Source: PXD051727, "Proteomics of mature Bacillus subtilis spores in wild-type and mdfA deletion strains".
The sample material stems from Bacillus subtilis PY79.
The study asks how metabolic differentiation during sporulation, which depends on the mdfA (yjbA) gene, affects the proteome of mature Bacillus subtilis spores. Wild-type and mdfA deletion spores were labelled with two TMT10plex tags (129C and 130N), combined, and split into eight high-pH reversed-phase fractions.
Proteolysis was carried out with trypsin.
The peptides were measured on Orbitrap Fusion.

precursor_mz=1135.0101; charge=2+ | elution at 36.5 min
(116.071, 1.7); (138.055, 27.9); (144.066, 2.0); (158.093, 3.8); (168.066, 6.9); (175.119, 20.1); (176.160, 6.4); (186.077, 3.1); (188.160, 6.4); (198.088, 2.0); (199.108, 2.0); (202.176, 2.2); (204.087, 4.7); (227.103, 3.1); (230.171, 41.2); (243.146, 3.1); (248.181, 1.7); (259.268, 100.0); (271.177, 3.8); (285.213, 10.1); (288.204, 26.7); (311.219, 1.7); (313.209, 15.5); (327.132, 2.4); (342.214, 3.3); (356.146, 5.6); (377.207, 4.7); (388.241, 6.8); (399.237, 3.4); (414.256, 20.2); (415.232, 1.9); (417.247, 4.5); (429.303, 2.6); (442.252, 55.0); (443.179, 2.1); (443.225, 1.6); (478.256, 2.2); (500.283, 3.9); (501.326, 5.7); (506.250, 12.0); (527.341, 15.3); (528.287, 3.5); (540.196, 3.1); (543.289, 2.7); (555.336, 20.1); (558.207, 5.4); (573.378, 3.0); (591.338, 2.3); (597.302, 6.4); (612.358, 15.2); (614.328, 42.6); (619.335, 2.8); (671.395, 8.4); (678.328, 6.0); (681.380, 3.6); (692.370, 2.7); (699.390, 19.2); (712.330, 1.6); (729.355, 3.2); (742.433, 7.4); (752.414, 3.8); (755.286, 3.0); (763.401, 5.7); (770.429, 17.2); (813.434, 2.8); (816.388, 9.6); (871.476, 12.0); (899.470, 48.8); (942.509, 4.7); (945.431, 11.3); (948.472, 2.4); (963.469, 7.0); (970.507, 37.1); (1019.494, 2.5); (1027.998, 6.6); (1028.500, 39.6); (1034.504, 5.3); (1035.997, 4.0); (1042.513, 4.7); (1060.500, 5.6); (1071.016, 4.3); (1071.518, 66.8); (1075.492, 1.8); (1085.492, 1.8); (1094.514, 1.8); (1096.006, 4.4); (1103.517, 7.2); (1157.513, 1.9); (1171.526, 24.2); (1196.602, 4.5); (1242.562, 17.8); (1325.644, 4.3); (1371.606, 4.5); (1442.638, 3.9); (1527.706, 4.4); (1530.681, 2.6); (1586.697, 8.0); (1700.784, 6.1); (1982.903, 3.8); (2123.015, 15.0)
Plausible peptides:
1. [TMT6plex]-M[Oxidation]EIGSAEAPEESDNM[Oxidation]EIR	high, 90%
Precursor error: -1.4 ppm
Share of listed intensity explained: 49%
Peak identities: {"175.12": "y1", "288.20": "y2", "417.25": "y3", "678.33": "y5", "377.21": "b1", "506.25": "b2", "619.34": "b3", "963.47": "b7", "1034.50": "b8", "158.09": "y1-NH3", "271.18": "y2-NH3", "399.24": "y3-H2O", "500.28": "y4-CH4SO", "614.33": "y5-CH4SO", "729.36": "y6-CH4SO", "816.39": "y7-CH4SO", "945.43": "y8-CH4SO", "1171.53": "y10-CH4SO", "1242.56": "y11-CH4SO", "1371.61": "y12-CH4SO", "1442.64": "y13-CH4SO", "1586.70": "y15-CH4SO", "442.25": "b2-CH4SO", "555.34": "b3-CH4SO", "612.36": "b4-CH4SO", "699.39": "b5-CH4SO", "770.43": "b6-CH4SO", "899.47": "b7-CH4SO", "970.51": "b8-CH4SO", "1196.60": "b10-CH4SO", "1325.64": "b11-CH4SO", "1527.71": "b13-CH4SO", "478.26": "a2", "591.34": "a3", "230.17": "intact tag"}